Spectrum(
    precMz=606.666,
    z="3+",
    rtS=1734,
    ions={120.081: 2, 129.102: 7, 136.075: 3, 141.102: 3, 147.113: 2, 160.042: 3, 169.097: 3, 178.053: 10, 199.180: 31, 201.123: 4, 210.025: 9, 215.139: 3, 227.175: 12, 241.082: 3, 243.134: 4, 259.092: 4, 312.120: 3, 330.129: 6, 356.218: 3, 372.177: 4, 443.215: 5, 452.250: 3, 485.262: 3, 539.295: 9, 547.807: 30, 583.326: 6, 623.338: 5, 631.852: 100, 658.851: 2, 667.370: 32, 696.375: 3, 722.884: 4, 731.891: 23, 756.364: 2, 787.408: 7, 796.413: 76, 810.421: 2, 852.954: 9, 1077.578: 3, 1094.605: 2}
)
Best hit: IIEEAPAPGINPE[Carbamidomethyl]VRR, 0.35 / another sequence or form, 0.65
Observed mass: 1816.976 Da
Annotation:
* 1094.605 = y9
* 547.807 = y9^2
* 583.326 = y10^2
* 631.852 = y11^2
* 667.370 = y12^2
* 731.891 = y13^2
* 796.413 = y14^2
* 852.954 = y15^2
* 227.175 = b2
* 356.218 = b3
* 485.262 = b4
* 696.375 = y5-NH3
* 810.421 = y6-NH3
* 1077.578 = y9-NH3
* 539.295 = y9-NH3^2
* 623.338 = y11-NH3^2
* 658.851 = y12-NH3^2
* 722.884 = y13-H2O^2
* 787.408 = y14-H2O^2
* 199.180 = a2
* 141.102 = internal AP-CO
* 169.097 = internal AP
* 215.139 = internal IE-CO
* 241.082 = internal EE-H2O
* 243.134 = internal IE
* 259.092 = internal EE
* 312.120 = internal EEA-H2O
* 330.129 = internal EEA
* 372.177 = internal IEE
* 443.215 = internal IEEA

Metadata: The sample derives from Mus musculus. Experimental condition: material: keratinocytes; genotype: Cre-inducible TurboID-MAP3K1 transgenic. Enzyme used for proteolysis: trypsin. Note that the data were acquired on Orbitrap Eclipse with HCD fragmentation.